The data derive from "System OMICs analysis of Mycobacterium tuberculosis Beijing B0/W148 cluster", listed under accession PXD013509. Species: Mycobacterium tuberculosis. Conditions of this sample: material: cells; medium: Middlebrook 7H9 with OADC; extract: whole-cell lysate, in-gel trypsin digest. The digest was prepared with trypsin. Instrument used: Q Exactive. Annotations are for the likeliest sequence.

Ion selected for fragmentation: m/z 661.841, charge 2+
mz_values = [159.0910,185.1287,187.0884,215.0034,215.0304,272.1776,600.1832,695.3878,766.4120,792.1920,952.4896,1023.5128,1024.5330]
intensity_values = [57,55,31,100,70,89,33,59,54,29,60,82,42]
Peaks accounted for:
  952.4896 y9
  1023.5128 y10
  272.1776 a2
  159.0910 immonium W
Possible peptides: {"WIAWGAGHTRPA": 0.60}
Precursor neutral mass: 1321.667 Da